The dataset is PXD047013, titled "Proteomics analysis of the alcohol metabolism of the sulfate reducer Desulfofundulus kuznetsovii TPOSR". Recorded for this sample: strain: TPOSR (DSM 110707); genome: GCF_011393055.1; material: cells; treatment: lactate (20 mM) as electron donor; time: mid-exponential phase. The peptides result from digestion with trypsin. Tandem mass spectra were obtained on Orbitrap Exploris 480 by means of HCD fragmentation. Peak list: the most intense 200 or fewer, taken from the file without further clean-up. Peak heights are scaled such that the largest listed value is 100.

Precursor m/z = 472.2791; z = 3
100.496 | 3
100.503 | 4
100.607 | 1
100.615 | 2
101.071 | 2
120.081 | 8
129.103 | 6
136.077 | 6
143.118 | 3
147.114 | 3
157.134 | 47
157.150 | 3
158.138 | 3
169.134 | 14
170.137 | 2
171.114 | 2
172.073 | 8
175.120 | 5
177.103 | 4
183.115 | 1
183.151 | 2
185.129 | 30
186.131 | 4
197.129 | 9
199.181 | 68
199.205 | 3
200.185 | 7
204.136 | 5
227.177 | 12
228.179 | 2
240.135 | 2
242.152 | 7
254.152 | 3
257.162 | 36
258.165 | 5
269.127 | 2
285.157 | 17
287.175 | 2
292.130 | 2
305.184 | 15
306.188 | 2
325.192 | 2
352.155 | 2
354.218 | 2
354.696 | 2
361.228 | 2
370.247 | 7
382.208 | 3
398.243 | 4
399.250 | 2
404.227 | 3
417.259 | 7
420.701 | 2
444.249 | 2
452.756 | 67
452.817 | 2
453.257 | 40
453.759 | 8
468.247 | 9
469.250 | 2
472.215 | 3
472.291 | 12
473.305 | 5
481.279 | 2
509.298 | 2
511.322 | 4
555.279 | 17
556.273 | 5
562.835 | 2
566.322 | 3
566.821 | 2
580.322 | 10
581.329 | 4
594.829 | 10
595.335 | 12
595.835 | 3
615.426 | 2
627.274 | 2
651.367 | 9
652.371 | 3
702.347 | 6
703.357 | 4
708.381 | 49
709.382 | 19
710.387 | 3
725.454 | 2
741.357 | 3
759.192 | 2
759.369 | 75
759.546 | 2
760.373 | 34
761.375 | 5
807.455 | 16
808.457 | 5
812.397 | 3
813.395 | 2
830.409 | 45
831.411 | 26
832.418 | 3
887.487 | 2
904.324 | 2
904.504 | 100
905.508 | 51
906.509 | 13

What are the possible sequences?
#1 IIGGGLPVGAYGGKR - near certain, 99%

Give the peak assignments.
904.50 (y9) | 199.18 (a2) | 452.76 (y9^2) | 905.51 (y9+i) | 708.38 (y7) | 453.26 (y9^2+i) | 709.38 (y7+i) | 285.16 (internal IGGG) | 807.46 (y8) | 169.13 (internal PV-CO) | 906.51 (y9+2i) | 227.18 (b2) | 595.34 (y13^2+i) | 594.83 (y13^2) | 580.32 (y5) | 651.37 (y6) | 197.13 (internal PV) | 453.76 (y9^2+2i) | 172.07 (internal GGG) | 417.26 (y4) | 200.19 (a2+i) | 370.25 (a5) | 136.08 (imm. Y) | 808.46 (y8+i) | 175.12 (y1) | 398.24 (b5) | 581.33 (y5+i) | 511.32 (b6) | 143.12 (internal IG-CO) | 710.39 (y7+2i) | 404.23 (y8^2) | 652.37 (y6+i) | 566.32 (y12^2) | 595.84 (y13^2+2i) | 254.15 (internal PVG) | 325.19 (internal GGLP) | 292.13 (internal GAY) | 887.49 (y9-NH3) | 354.70 (y7^2) | 444.25 (y9-NH3^2) | 228.18 (b2+i) | 170.14 (internal PV-CO+i) | 566.82 (y12^2+i) | 509.30 (y10^2) | 171.11 (internal IG) | 399.25 (y4-H2O)

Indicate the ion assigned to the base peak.
The identity of the m/z 904.504 peak is y9: the last 9 residues (PVGAYGGKR), charge 1+.